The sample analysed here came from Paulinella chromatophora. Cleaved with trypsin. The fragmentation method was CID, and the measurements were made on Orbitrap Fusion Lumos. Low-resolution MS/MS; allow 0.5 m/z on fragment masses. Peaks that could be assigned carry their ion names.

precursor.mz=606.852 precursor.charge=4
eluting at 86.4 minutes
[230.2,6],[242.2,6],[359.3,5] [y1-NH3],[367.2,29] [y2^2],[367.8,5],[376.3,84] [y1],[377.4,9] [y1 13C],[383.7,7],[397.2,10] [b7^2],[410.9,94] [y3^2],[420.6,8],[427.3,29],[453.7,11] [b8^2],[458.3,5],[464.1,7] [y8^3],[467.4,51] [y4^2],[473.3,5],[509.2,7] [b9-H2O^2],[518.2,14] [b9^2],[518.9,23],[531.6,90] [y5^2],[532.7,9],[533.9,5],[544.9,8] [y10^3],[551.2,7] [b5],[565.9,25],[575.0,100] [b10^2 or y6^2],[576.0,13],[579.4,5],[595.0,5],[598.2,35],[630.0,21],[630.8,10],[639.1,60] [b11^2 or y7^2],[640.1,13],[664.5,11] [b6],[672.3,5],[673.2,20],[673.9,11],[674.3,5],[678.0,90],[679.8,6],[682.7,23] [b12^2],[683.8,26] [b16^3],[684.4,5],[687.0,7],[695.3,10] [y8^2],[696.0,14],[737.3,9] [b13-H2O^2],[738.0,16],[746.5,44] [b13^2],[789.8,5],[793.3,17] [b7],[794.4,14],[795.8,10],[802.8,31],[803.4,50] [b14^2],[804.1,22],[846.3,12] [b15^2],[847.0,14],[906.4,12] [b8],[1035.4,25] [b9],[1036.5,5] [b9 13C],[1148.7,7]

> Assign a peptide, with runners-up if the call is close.
HGVQELEIELQSQLSK[+229.1629]K[+229.1629]
Reliability: 0.99

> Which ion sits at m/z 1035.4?
mz=1035.4; ion=b9; description=the first 9 residues (HGVQELEIE), charge 1+

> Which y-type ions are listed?
y1, y2, y3, y4, y5, y8 and y10.

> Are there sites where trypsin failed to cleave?
1 (after K16).